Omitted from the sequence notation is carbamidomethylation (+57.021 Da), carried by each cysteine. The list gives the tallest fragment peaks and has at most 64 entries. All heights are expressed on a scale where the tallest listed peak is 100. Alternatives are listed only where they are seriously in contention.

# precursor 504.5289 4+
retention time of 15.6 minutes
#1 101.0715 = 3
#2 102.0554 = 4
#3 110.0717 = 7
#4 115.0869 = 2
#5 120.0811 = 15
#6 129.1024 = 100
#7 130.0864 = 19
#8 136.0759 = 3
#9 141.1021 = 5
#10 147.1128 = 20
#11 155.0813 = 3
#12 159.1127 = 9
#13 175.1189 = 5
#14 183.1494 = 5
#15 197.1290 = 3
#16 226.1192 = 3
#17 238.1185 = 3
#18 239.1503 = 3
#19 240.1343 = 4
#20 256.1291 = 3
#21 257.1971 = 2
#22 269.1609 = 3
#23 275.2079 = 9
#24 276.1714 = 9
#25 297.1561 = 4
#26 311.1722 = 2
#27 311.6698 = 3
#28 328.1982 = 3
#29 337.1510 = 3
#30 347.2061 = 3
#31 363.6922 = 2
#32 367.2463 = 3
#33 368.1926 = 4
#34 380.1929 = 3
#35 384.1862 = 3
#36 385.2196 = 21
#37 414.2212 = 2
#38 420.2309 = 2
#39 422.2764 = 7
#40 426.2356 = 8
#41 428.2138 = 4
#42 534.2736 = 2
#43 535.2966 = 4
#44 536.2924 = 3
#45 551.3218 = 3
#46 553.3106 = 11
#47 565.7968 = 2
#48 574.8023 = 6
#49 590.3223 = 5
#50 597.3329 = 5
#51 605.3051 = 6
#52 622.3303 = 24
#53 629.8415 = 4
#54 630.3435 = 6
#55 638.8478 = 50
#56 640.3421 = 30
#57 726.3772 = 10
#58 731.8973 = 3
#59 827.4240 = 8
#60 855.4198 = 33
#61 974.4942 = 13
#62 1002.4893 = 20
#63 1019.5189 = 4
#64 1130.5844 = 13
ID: KQAGPASVPLRTEEEFKK
Est. probability: 0.99
Competing matches: none in contention
PTMs: none
Chemical formula: C89H147N25O28
Calculated monoisotopic mass: 2014.0847 Da
Precursor error: +0.9 ppm
Explained intensity: 69%
Bonds covered: 10 of 17
Organism: Homo sapiens
Observed mass: 2014.086 Da
Matched peaks:
  147.1128 y1
  275.2079 y2
  422.2764 y3
  551.3218 y4
  590.3223 y9^2
  638.8478 y10^2
  426.2356 y10^3
  731.8973 y12^2
  328.1982 b3
  385.2196 b4
  553.3106 b6
  640.3421 b7
  129.1024 y1-H2O
  130.0864 y1-NH3
  257.1971 y2-H2O
  629.8415 y10-H2O^2
  239.1503 b2-H2O
  240.1343 b2-NH3
  120.0811 b2-H2O^2
  311.1722 b3-NH3
  368.1926 b4-NH3
  535.2966 b6-H2O
  622.3303 b7-H2O
  311.6698 b7-H2O^2
  155.0813 internal-GP
  197.1290 internal-VP
  226.1192 internal-AGP
  238.1185 internal-PAS-H2O
  256.1291 internal-PAS
  276.1714 internal-FK
  297.1561 internal-AGPA
  367.2463 internal-PLR
  597.3329 internal-PLRTE
  726.3772 internal-PLRTEE
  101.0715 imm Q
  102.0554 imm E

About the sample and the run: Sample source (organism): Homo sapiens. Sample conditions: material: primary fibroblasts; treatment: untreated control; extract: cytoplasmic fraction; method: LC-MS/MS data-dependent, Q Exactive, label-free. Proteins were cut into peptides with trypsin. The technique used to fragment the peptides was HCD.